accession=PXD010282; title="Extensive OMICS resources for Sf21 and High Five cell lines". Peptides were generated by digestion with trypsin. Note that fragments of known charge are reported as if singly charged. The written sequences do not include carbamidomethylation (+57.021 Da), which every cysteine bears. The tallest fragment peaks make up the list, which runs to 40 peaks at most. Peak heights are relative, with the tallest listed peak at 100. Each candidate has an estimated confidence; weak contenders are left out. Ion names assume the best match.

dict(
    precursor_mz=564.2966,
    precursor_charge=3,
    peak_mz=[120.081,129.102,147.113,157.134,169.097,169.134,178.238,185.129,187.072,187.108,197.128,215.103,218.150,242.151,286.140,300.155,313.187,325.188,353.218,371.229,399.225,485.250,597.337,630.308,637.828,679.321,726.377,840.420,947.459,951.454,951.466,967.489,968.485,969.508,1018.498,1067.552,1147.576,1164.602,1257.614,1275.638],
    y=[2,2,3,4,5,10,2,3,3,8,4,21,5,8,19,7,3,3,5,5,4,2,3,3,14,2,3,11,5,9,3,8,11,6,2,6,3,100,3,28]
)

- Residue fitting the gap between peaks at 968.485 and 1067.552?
  The difference is 99.067, which corresponds to valine (V), residue mass 99.068.

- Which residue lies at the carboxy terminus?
  The residue is lysine (K).

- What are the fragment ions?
  147.113 y1 +K
218.150 y2 +A
597.337 y5 +LHE
726.377 y6 +E
840.420 y7 +N
968.485 y8 +Q
1067.552 y9 +V
1164.602 y10 +P
215.103 b2 +VD
286.140 b3 +A
399.225 b4 +L
129.102 y1-H2O
951.454 y8-NH3
1147.576 y10-NH3
1275.638 y11-NH3
637.828 y11-H2O++
187.108 a2
371.229 a4
157.134 int. AL-CO
169.134 int. PV-CO
185.129 int. AL
187.072 int. DA
197.128 int. PV
242.151 int. LQ
300.155 int. DAL
313.187 int. ALQ
325.188 int. QPV

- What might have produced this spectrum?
  1. VDALQPVQNELHEAK 0.99

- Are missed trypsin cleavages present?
  None were missed.

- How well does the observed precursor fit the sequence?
  Compared with the calculated m/z (564.2968), the error amounts to -0.4 ppm.

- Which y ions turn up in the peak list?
  y1, y2, y5, y6, y7, y8, y9 and y10.